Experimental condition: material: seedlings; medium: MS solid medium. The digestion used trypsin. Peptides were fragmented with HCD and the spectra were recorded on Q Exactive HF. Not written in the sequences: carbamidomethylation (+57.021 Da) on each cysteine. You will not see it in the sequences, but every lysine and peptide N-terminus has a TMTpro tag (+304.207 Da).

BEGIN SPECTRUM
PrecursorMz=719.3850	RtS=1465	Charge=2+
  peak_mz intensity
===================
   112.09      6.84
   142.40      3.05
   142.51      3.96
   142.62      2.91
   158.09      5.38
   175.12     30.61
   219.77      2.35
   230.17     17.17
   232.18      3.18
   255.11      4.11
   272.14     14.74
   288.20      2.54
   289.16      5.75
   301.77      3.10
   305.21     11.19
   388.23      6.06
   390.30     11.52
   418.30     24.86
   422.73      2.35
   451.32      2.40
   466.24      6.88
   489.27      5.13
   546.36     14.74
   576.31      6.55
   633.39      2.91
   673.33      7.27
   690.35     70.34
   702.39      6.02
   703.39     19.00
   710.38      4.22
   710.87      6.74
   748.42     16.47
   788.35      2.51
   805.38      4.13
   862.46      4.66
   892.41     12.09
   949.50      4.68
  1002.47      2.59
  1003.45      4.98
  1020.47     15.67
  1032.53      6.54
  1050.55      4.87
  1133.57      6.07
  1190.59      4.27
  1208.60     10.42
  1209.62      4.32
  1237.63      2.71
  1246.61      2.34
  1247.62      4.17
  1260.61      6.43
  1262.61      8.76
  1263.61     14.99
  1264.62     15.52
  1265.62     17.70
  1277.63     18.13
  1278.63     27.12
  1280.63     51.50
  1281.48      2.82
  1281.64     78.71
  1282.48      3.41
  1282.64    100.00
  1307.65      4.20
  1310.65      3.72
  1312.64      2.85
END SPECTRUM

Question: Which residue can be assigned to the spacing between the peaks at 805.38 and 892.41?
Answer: The distance between the peaks is 87.03, which fits the residue mass of serine (S), 87.03.

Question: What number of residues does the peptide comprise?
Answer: Residue count: 10.

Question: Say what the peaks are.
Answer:
mz,ion
175.12,y(1) +R
289.16,y(2) +N
388.23,y(3) +V
489.27,y(4) +T
576.31,y(5) +S
690.35,y(6) +N
805.38,y(7) +D
892.41,y(8) +S
1020.47,y(9) +Q
418.30,b(1) +L
546.36,b(2) +Q
633.39,b(3) +S
748.42,b(4) +D
862.46,b(5) +N
949.50,b(6) +S
1050.55,b(7) +T
158.09,y(1)-NH3
272.14,y(2)-NH3
673.33,y(6)-NH3
788.35,y(7)-NH3
1002.47,y(9)-H2O
1003.45,y(9)-NH3
1032.53,b(7)-H2O
1246.61,b(9)-NH3
390.30,a(1)
710.38,prec-H2O²⁺
710.87,prec-NH3²⁺
112.09,immonium R-NH3
305.21,cleaved tag

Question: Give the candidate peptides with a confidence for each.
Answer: LQSDNSTVNR
Conf.: 99%
Close rivals: none

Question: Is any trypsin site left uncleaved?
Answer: Zero.